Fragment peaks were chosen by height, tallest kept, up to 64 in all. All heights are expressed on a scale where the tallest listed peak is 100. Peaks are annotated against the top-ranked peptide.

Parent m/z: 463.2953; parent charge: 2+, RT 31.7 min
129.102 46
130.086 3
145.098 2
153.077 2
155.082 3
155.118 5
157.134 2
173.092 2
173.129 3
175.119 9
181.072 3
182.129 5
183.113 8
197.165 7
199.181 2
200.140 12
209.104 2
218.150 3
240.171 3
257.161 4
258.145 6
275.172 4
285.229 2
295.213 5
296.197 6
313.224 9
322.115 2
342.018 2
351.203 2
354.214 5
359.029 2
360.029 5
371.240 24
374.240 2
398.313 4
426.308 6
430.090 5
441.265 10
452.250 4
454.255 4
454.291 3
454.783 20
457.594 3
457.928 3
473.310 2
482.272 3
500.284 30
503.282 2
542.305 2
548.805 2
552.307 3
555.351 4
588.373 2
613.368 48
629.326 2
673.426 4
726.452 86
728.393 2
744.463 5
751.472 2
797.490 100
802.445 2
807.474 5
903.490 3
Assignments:
m/z 175.119: y1 +R
m/z 371.240: y3 +PV
m/z 500.284: y4 +E
m/z 613.368: y5 +I
m/z 726.452: y6 +L
m/z 797.490: y7 +A
m/z 200.140: b2 +KA
m/z 313.224: b3 +L
m/z 426.308: b4 +I
m/z 555.351: b5 +E
m/z 751.472: b7 +PV
m/z 257.161: y2-NH3
m/z 354.214: y3-NH3
m/z 482.272: y4-H2O
m/z 182.129: b2-H2O
m/z 183.113: b2-NH3
m/z 295.213: b3-H2O
m/z 296.197: b3-NH3
m/z 285.229: a3
m/z 398.313: a4
m/z 454.291: parent-H2O²⁺
m/z 454.783: parent-NH3²⁺
Ranked matches:
  KALIEPVR (99%)
Mods: none
Error: +0.4 ppm
Backbone bonds with an ion: 6 of 7
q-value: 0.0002
Observed mass: 924.576 Da

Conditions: Sample from Dehalococcoides mccartyi CBDB1. The sample: strain: CBDB1; material: cells; medium: carbonate-buffered synthetic medium with acetate, hydrogen and 1,2,3-trichlorobenzene. The proteins had been digested by trypsin.